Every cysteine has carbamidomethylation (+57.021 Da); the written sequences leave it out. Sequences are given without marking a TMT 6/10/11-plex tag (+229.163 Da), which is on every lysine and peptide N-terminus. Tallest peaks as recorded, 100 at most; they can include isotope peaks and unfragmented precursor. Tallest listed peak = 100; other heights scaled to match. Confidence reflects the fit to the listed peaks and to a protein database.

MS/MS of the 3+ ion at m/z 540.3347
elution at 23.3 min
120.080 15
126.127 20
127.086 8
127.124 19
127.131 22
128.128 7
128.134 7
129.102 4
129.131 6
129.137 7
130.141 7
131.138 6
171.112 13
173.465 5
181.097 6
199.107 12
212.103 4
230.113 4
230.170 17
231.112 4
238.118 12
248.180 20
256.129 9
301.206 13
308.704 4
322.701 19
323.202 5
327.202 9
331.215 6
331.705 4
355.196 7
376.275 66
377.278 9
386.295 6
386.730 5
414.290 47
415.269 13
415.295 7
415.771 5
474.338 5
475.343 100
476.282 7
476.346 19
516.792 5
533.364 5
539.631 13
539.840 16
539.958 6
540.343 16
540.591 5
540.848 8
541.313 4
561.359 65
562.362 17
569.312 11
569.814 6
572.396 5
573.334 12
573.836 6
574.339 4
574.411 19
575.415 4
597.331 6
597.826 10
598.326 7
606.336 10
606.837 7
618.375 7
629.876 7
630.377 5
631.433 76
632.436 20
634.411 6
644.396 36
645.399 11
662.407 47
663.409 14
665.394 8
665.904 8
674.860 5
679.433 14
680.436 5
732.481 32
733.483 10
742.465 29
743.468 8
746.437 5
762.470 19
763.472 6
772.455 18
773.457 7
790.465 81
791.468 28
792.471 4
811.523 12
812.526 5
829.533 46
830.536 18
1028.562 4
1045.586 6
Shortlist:
1. AIFTQPTGVVK (0.99)
Modified residues: only the fixed ones
Formula: C70[13C]8H129N15[15N]2O19
Monoisotopic mass: 1617.9860 Da
Share of listed intensity explained: 75%
Cleavages seen: 10 of 10
Taxon: Chaetomium thermophilum
Precursor neutral mass: 1617.982 Da
Peak labels: 120.080 imm. F; 126.127 reporter; 127.124 reporter; 127.131 reporter; 128.128 reporter; 128.134 reporter; 129.131 reporter; 129.137 reporter; 130.141 reporter; 131.138 reporter; 171.112 int. PT-CO; 181.097 int. PT-H2O; 199.107 int. PT; 212.103 int. TQ-H2O; 230.113 int. TQ; 230.170 tag ion; 238.118 int. PTG-H2O; 256.129 int. PTG; 301.206 b_1+; 355.196 int. PTGV; 376.275 y_1+; 377.278 y_1+ M+1; 386.295 a_2+; 414.290 b_2+; 415.269 y_6++; 415.295 b_2+ M+1; 415.771 y_6++ M+1; 475.343 y_2+; 476.346 y_2+ M+1; 533.364 a_3+; 561.359 b_3+; 562.362 b_3+ M+1; 574.411 y_3+; 575.415 y_3+ M+1; 631.433 y_4+; 632.436 y_4+ M+1; 634.411 a_4+; 644.396 b_4-H2O+; 645.399 b_4-H2O+ M+1; 662.407 b_4+; 663.409 b_4+ M+1; 732.481 y_5+; 733.483 y_5+ M+1; 762.470 a_5+; 763.472 a_5+ M+1; 772.455 b_5-H2O+; 773.457 b_5-H2O+ M+1; 790.465 b_5+; 791.468 b_5+ M+1; 792.471 b_5+ M+2; 811.523 y_6-H2O+; 812.526 y_6-H2O+ M+1; 829.533 y_6+; 830.536 y_6+ M+1; 1028.562 b_8-NH3+; 1045.586 b_8+

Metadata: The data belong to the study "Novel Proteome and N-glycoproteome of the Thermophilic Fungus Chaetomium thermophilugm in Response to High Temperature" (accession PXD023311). Sample organism: Thermochaetoides thermophila. The digest was prepared with trypsin. The spectra come from Q Exactive Plus, and fragmentation was by HCD.